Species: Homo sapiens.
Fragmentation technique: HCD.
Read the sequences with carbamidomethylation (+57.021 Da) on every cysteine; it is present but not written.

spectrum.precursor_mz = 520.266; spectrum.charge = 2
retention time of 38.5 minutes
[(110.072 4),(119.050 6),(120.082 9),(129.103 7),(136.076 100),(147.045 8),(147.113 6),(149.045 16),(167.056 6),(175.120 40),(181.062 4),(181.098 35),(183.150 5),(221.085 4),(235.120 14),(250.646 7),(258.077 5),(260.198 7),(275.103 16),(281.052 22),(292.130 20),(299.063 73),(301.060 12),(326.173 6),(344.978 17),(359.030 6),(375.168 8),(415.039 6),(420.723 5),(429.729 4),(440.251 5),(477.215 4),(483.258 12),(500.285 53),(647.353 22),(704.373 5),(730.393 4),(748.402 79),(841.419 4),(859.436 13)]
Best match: YQTFPLDR
ID confidence: 0.99
Modified residues: none; Chemical formula: C48H70N12O14; Calculated mass: 1038.5134 Da; Matched intensity: 58%; Backbone bonds with an ion: 4 of 7; Protein: Inhibitory synaptic factor 2A (INSYN2A, Q6ZSG2); Protein positions: 115-122; Taxon: Homo sapiens; Precursor neutral mass: 1038.517 Da; Order not shown by the fragments: Y1-Q2, P5-D7
Labelled peaks: 136.076 = Imm-Y, 748.402 = y6, 500.285 = y4, 175.120 = y1, 647.353 = y5, 292.130 = b2, 275.103 = b2-17, 859.436 = y7-17, 483.258 = y4-17, 120.082 = Imm-F, 375.168 = b3-18, 250.646 = y4^2, 326.173 = PLD internal, 429.729 = y7-18^2, 730.393 = y6-18